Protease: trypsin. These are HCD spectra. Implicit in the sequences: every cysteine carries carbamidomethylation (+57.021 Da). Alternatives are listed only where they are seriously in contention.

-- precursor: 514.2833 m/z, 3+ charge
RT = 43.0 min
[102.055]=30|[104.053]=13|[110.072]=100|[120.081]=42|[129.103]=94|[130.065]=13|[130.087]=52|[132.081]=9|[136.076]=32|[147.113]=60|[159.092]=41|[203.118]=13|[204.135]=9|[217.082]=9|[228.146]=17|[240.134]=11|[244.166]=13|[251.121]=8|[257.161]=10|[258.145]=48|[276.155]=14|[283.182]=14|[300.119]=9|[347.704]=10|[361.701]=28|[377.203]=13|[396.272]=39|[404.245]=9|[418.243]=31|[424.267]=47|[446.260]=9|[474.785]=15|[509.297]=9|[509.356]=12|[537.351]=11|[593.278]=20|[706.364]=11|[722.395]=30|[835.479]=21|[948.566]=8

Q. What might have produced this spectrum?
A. HSRIVELLSETEK
Probability correct: 0.99
Competing matches: -

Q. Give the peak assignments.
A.
m/z 102.055: imm(E)
m/z 110.072: imm(H)
m/z 129.103: y1-H2O
m/z 130.087: y1-NH3
m/z 147.113: y1
m/z 217.082: int. SE
m/z 258.145: y2-H2O
m/z 276.155: y2
m/z 361.701: b6^2
m/z 377.203: y3
m/z 418.243: b7^2
m/z 474.785: b8^2
m/z 509.297: b9-H2O^2
m/z 593.278: y5
m/z 706.364: y6
m/z 722.395: b6
m/z 835.479: b7
m/z 948.566: b8

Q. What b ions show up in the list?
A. b6, b7 and b8.

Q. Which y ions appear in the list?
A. y1, y2, y3, y5 and y6.

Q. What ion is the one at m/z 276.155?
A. Ion: y2. m/z: 276.155. Corresponds to the last 2 residues (EK), charge 1+.